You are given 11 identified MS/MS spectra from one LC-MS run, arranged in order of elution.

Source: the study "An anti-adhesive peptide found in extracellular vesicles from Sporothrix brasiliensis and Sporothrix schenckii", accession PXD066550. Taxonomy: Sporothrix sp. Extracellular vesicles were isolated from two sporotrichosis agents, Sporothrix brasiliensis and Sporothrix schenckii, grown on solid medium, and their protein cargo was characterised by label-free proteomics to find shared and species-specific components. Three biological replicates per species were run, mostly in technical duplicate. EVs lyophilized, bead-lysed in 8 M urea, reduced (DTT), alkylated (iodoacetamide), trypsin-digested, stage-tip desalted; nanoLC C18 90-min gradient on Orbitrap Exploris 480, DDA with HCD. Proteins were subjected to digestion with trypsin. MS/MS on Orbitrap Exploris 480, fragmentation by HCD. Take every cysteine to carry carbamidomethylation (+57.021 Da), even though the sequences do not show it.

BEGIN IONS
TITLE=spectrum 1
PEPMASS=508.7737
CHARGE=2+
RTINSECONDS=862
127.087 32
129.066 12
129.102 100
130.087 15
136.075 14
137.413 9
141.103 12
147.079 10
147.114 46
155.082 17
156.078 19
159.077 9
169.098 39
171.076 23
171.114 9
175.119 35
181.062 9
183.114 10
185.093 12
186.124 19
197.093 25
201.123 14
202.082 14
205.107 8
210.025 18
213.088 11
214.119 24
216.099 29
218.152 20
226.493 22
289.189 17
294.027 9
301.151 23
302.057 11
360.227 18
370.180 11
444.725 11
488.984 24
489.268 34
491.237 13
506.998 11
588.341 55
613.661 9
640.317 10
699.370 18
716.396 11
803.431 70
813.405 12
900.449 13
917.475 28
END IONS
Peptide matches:
1) VNSQVEAAAK	99%
Mods: none
Precursor mass error: +3.0 ppm
Share of listed intensity explained: 57%
Interpreted peaks: 147.114 = y1; 218.152 = y2; 289.189 = y3; 360.227 = y4; 489.268 = y5; 588.341 = y6; 716.396 = y7; 803.431 = y8; 917.475 = y9; 214.119 = b2; 301.151 = b3; 129.102 = y1-H2O; 130.087 = y1-NH3; 201.123 = y2-NH3; 699.370 = y7-NH3; 900.449 = y9-NH3; 197.093 = b2-NH3; 186.124 = a2; 202.082 = internal-NS; 216.099 = internal-SQ

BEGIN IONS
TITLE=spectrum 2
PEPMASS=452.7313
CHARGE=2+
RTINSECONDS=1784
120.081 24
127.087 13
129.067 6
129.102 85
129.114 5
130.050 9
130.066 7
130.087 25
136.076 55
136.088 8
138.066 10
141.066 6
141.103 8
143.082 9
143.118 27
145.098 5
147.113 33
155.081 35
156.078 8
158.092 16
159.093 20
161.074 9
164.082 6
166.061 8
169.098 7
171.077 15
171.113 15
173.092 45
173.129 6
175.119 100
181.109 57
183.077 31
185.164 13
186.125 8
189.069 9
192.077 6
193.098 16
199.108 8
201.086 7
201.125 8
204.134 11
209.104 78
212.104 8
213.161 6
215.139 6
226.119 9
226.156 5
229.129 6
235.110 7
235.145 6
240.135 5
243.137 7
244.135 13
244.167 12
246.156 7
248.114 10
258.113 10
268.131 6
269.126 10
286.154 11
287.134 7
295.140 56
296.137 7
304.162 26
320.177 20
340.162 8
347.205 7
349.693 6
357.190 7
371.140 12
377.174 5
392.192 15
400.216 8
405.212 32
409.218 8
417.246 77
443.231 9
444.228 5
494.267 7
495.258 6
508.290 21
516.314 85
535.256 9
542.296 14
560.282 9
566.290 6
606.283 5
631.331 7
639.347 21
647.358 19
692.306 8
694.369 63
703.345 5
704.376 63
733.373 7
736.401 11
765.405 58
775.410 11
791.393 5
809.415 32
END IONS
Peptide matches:
1) EAGMVIER	99%
Mods: none
Precursor mass error: -0.4 ppm
Share of listed intensity explained: 29%
Interpreted peaks: 175.119 = y1; 304.162 = y2; 417.246 = y3; 516.314 = y4; 647.358 = y5; 704.376 = y6; 775.410 = y7; 201.086 = b2; 258.113 = b3; 158.092 = y1-NH3; 286.154 = y2-H2O; 287.134 = y2-NH3; 400.216 = y3-NH3; 183.077 = b2-H2O; 371.140 = b4-H2O; 173.092 = a2; 129.114 = imm. R

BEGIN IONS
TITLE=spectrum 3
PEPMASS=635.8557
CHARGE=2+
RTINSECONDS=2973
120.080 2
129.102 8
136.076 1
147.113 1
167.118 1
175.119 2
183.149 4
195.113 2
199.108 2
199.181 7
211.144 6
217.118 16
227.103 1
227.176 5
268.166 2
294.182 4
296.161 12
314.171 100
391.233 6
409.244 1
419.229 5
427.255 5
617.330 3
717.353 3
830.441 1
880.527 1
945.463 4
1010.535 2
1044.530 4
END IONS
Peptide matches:
1) ILVDLAQQQDK	90%
Mods: none
Precursor mass error: +3.1 ppm
Share of listed intensity explained: 15%
Interpreted peaks: 147.113 = y1; 717.353 = y6; 830.441 = y7; 945.463 = y8; 1044.530 = y9; 227.176 = b2; 129.102 = y1-H2O; 199.181 = a2

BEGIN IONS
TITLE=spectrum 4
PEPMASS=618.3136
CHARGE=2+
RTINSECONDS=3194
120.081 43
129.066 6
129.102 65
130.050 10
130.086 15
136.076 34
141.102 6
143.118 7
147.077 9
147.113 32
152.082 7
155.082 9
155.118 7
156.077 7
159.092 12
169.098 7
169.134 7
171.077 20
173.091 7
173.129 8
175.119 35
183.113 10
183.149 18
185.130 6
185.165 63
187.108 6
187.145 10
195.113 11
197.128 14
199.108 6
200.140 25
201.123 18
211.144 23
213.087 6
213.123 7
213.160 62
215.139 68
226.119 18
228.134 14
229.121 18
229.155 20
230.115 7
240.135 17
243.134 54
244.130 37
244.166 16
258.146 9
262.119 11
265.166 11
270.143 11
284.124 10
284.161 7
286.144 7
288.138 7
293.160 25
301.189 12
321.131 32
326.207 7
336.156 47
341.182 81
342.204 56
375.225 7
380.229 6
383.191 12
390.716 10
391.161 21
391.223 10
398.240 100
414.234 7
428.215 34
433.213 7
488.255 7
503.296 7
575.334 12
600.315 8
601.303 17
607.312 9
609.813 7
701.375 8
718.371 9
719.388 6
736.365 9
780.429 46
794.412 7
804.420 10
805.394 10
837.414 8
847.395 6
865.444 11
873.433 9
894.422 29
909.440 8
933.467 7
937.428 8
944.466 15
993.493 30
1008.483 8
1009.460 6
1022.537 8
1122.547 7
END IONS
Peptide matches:
1) LEVGTETMLDK	99%
Mods: none
Precursor mass error: +0.9 ppm
Share of listed intensity explained: 26%
Interpreted peaks: 147.113 = y1; 375.225 = y3; 607.312 = y5; 736.365 = y6; 837.414 = y7; 894.422 = y8; 993.493 = y9; 1122.547 = y10; 243.134 = b2; 342.204 = b3; 129.102 = y1-H2O; 130.086 = y1-NH3; 244.130 = y2-H2O; 488.255 = y4-H2O; 215.139 = a2; 240.135 = internal-VGT-H2O; 258.146 = internal-VGT

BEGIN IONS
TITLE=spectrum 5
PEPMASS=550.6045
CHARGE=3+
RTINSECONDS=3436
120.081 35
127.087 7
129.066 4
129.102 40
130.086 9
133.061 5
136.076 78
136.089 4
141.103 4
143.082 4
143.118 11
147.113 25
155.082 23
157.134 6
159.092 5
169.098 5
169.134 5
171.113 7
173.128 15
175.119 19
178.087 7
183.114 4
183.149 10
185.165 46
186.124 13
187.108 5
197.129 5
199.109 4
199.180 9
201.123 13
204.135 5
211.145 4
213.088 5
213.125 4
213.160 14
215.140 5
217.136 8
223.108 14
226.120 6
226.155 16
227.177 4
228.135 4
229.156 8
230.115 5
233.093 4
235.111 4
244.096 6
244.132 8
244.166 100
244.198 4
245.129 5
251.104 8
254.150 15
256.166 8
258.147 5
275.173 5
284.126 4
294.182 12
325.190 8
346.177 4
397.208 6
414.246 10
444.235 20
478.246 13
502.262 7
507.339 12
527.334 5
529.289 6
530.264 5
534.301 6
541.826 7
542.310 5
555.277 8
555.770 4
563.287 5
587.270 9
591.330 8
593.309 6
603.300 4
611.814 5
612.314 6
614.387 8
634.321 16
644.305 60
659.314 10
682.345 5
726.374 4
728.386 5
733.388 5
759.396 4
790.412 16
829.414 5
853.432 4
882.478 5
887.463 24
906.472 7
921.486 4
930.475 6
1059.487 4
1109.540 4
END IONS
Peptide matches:
1) YSLLNSDEHIGVM[+15.9949]R	90%
Mods: oxidation on M13
Precursor mass error: +2.3 ppm
Share of listed intensity explained: 17%
Interpreted peaks: 175.119 = y1; 478.246 = y4; 591.330 = y5; 728.386 = y6; 587.270 = y10²⁺; 251.104 = b2; 1059.487 = b9; 414.246 = y4-CH4SO; 527.334 = y5-CH4SO; 1109.540 = y10-CH4SO; 233.093 = b2-H2O; 346.177 = b3-H2O; 223.108 = a2; 136.076 = imm. Y

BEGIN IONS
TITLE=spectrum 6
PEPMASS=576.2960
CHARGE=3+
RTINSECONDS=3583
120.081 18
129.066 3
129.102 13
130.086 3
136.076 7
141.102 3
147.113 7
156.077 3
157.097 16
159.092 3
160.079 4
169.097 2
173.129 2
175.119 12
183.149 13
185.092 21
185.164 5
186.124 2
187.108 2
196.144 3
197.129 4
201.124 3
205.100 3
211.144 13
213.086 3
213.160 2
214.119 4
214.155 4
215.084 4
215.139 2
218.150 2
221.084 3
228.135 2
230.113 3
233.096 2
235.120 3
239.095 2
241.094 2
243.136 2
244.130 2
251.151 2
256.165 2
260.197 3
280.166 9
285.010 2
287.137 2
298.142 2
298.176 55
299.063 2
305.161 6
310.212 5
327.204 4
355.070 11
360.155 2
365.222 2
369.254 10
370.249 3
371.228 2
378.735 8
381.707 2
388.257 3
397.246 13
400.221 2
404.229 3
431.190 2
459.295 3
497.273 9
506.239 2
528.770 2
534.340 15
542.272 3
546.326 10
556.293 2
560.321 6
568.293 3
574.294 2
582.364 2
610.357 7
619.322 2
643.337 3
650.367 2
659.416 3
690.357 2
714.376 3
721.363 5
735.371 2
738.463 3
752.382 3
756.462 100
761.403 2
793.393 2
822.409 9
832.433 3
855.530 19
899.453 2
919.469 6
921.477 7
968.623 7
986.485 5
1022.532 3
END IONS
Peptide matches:
1) QIFANPHSAAALEMAR	90%
Mods: none
Precursor mass error: +2.4 ppm
Share of listed intensity explained: 10%
Interpreted peaks: 175.119 = y1; 506.239 = y4; 619.322 = y5; 690.357 = y6; 761.403 = y7; 832.433 = y8; 919.469 = y9; 528.770 = y10²⁺; 574.294 = b5; 568.293 = y11-H2O²⁺; 556.293 = b5-H2O; 214.155 = a2; 120.081 = imm. F
Another precursor seems to contribute: SPIVPISAQLK, 2+, precursor 576.85. Ions: 147.113 = y1; 185.092 = b2; 260.197 = y2; 298.176 = b3; 388.257 = y3; 397.246 = b4; 459.295 = y4; 546.326 = y5; 756.462 = y7; 855.530 = y8

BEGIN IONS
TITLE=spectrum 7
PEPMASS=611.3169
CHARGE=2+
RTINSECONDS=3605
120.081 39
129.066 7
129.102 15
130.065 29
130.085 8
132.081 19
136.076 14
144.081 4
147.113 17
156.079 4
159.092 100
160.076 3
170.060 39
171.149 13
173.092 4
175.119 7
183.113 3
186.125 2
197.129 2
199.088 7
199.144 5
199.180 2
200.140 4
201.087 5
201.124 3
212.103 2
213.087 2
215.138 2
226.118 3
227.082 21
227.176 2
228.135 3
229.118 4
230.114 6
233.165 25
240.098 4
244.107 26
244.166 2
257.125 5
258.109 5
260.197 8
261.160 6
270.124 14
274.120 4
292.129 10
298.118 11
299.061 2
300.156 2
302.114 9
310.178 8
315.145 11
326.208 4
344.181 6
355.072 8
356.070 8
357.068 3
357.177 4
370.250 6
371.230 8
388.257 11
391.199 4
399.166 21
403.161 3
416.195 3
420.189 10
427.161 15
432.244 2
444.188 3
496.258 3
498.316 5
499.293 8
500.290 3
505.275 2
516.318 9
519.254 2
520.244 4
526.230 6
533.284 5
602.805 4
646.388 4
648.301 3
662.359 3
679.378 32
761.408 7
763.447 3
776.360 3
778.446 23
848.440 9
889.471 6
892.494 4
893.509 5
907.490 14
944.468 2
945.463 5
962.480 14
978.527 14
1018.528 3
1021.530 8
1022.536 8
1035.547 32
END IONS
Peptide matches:
1) WGAEVYQQLK	99%
Mods: none
Precursor mass error: +0.2 ppm
Share of listed intensity explained: 43%
Interpreted peaks: 147.113 = y1; 260.197 = y2; 388.257 = y3; 516.318 = y4; 679.378 = y5; 778.446 = y6; 907.490 = y7; 978.527 = y8; 1035.547 = y9; 244.107 = b2; 315.145 = b3; 444.188 = b4; 129.102 = y1-H2O; 130.085 = y1-NH3; 371.230 = y3-NH3; 889.471 = y7-H2O; 1018.528 = y9-NH3; 416.195 = a4; 602.805 = precursor-NH3²⁺; 240.098 = internal-GAE-H2O; 258.109 = internal-GAE; 300.156 = internal-AEV; 357.177 = internal-GAEV; 391.199 = internal-VYQ; 420.189 = internal-YQQ; 519.254 = internal-VYQQ; 520.244 = internal-EVYQ; 136.076 = imm. Y; 159.092 = imm. W

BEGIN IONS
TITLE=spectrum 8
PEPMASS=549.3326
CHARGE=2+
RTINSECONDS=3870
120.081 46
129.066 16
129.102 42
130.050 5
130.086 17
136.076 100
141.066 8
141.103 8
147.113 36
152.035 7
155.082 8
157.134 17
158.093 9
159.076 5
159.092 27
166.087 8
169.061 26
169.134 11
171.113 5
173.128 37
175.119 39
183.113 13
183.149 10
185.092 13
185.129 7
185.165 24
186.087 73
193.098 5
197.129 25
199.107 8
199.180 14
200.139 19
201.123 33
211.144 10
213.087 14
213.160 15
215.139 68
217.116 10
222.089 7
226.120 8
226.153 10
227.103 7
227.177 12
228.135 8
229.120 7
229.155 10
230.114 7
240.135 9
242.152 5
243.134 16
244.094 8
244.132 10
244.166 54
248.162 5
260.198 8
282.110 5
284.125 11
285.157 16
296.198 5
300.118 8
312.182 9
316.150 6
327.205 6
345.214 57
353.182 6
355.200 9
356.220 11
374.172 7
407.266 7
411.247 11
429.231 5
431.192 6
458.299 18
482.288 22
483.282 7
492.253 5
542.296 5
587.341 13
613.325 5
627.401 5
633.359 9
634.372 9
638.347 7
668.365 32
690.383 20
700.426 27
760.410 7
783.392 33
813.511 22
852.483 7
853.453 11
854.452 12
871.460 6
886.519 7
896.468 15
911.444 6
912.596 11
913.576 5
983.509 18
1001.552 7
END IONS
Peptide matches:
1) GQVLLELPTK	99%
Mods: none
Precursor mass error: +1.3 ppm
Share of listed intensity explained: 24%
Interpreted peaks: 147.113 = y1; 248.162 = y2; 345.214 = y3; 458.299 = y4; 587.341 = y5; 700.426 = y6; 813.511 = y7; 186.087 = b2; 285.157 = b3; 129.102 = y1-H2O; 130.086 = y1-NH3; 327.205 = y3-H2O; 169.061 = b2-NH3; 158.093 = a2; 356.220 = internal-LLE

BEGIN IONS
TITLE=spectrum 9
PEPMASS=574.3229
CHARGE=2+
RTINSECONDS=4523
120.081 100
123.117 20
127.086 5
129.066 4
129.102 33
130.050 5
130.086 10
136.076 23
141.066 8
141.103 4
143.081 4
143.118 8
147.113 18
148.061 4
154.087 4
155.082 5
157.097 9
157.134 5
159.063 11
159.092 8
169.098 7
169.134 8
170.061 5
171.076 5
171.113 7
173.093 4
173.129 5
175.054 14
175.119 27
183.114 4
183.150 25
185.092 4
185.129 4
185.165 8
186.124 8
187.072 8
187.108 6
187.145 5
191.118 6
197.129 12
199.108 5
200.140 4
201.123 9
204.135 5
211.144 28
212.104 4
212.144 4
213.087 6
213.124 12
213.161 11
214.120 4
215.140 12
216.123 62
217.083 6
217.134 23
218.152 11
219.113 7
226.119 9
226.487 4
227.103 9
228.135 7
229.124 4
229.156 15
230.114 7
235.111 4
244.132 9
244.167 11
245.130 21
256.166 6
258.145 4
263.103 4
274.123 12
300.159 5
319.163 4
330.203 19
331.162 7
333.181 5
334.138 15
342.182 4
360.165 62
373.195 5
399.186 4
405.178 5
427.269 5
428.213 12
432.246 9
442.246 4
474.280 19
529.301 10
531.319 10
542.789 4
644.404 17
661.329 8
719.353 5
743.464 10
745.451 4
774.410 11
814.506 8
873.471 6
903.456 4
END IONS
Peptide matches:
1) ADFAVLVVDAK	99%
Mods: none
Precursor mass error: +2.4 ppm
Share of listed intensity explained: 25%
Interpreted peaks: 147.113 = y1; 218.152 = y2; 333.181 = y3; 432.246 = y4; 531.319 = y5; 644.404 = y6; 743.464 = y7; 814.506 = y8; 187.072 = b2; 334.138 = b3; 405.178 = b4; 129.102 = y1-H2O; 130.086 = y1-NH3; 200.140 = y2-H2O; 201.123 = y2-NH3; 120.081 = imm. F

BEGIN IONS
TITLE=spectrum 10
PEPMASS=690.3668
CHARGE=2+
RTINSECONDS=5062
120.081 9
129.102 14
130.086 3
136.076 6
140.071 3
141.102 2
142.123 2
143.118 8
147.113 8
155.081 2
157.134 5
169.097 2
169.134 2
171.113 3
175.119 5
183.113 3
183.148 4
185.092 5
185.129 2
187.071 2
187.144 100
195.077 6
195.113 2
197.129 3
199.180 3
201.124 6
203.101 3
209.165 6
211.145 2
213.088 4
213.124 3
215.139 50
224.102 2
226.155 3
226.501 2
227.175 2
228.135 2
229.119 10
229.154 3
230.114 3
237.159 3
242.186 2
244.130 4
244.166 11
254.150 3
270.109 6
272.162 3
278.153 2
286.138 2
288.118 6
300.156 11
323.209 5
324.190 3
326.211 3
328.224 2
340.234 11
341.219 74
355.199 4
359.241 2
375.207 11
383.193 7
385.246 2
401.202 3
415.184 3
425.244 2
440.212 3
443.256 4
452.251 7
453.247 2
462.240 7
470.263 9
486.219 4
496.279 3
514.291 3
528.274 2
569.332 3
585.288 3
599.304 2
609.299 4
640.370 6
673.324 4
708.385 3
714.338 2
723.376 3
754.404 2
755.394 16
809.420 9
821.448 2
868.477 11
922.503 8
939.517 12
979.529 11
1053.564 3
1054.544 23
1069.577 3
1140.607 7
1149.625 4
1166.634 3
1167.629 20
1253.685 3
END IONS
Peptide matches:
1) ETGLGLTVFSPMK	99%
Mods: none
Precursor mass error: +1.7 ppm
Share of listed intensity explained: 18%
Interpreted peaks: 147.113 = y1; 278.153 = y2; 375.207 = y3; 462.240 = y4; 609.299 = y5; 708.385 = y6; 809.420 = y7; 922.503 = y8; 979.529 = y9; 1149.625 = y11; 288.118 = b3; 401.202 = b4; 129.102 = y1-H2O; 130.086 = y1-NH3; 453.247 = y8-NH3²⁺; 213.088 = b2-H2O; 270.109 = b3-H2O; 383.193 = b4-H2O; 440.212 = b5-H2O; 203.101 = a2; 120.081 = imm. F

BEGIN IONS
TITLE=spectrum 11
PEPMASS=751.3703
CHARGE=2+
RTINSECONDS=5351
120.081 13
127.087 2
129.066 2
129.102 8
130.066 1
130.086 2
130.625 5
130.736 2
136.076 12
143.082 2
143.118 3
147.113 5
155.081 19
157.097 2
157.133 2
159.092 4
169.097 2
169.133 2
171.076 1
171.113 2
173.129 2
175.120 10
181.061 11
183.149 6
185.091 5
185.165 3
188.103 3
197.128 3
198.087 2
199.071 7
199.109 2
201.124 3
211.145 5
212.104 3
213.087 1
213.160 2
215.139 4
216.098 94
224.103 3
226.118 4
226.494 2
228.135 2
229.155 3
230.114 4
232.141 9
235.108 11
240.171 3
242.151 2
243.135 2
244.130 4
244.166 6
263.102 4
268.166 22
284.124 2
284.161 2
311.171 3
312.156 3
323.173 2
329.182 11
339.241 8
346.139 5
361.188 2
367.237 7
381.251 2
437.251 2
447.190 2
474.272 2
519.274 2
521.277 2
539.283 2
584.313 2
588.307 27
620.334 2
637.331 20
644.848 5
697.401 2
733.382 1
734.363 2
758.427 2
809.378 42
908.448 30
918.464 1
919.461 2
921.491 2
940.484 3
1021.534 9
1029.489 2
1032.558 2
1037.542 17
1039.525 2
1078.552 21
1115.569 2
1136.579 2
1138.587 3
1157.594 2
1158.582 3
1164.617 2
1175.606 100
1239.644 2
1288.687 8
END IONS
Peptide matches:
1) DFTTPNELFYVR	90%
Mods: none
Precursor mass error: +0.8 ppm
Share of listed intensity explained: 13%
Interpreted peaks: 175.120 = y1; 437.251 = y3; 584.313 = y4; 697.401 = y5; 940.484 = y7; 1037.542 = y8; 519.274 = y8²⁺; 1138.587 = y9; 1239.644 = y10; 620.334 = y10²⁺; 263.102 = b2; 346.139 = b3-H2O; 447.190 = b4-H2O; 235.108 = a2; 120.081 = imm. F; 136.076 = imm. Y